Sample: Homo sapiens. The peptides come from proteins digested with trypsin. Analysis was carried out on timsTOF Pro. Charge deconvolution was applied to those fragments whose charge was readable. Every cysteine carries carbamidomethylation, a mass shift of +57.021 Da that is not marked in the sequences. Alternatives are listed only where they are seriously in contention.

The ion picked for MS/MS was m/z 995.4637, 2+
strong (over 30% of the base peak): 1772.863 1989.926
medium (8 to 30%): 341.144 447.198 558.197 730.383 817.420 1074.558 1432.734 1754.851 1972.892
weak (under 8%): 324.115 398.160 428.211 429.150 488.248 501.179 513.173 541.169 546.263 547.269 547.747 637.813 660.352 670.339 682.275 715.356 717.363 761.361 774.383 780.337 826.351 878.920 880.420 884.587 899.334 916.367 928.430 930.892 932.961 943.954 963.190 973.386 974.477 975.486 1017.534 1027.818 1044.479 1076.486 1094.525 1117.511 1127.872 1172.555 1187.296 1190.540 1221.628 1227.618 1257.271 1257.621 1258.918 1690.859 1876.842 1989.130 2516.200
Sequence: GCPNEPNFGSLSALVYQH (firm)
Modifications: only the fixed ones; Formula: C87H128N24O28S; Calculated monoisotopic mass: 1988.9051 Da; Explained intensity: 50%; Bonds covered: 10 of 17; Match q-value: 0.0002; Protein: Tensin-1 (TNS1, Q9HBL0); Protein positions: 1644-1661; Precursor neutral mass: 1988.913 Da; Cleavage: one end was not made by the enzyme
Labelled peaks: 447.198 = y3; 546.263 = y4; 730.383 = y6; 817.420 = y7; 1017.534 = y9; 1074.558 = y10; 1221.628 = y11; 1432.734 = y13; 1772.863 = y16; 429.150 = b4; 558.197 = b5; 916.367 = b8; 973.386 = b9; 1754.851 = y16-H2O; 541.169 = b5-NH3; 899.334 = b8-NH3; 341.144 = int PNE; 501.179 = int CPNE